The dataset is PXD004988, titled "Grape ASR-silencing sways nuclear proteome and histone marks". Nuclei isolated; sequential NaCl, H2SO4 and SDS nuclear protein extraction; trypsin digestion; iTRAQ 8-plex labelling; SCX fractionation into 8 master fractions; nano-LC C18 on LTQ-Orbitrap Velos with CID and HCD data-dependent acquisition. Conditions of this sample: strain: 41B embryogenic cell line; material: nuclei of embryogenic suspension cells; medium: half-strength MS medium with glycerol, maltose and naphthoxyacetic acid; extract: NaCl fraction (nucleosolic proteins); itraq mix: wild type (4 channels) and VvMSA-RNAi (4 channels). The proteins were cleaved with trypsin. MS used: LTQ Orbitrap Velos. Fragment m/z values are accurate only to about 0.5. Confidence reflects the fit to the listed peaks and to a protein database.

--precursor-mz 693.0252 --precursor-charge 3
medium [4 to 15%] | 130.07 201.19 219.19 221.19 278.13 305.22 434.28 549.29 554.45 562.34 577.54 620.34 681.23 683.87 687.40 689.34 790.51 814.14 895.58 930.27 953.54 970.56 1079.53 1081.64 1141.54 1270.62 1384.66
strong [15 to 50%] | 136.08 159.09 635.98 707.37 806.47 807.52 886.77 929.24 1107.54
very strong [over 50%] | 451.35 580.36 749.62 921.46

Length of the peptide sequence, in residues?
12 residues.

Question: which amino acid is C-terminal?
K (lysine).

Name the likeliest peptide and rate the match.
(+304.21)-EDASVDWYNLEK(+304.21) (99%)

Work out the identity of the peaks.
{"y1": 451.35, "y2": 580.36, "y4": 807.52, "y5": 970.56, "b1": 434.28, "b2": 549.29, "b3": 620.34, "b4": 707.37, "b5": 806.47, "b6": 921.46, "b7": 1107.54, "b7 2+": 554.45, "b8": 1270.62, "b8 2+": 635.98, "b9": 1384.66, "b10 2+": 749.62, "b11 2+": 814.14, "y2-H2O": 562.34, "y4-NH3": 790.51, "y5-NH3": 953.54, "b4-H2O": 689.34, "b9-H2O 2+": 683.87, "a7": 1079.53, "precursor-H2O 3+": 687.40, "imm. Y": 136.08, "imm. W": 159.09}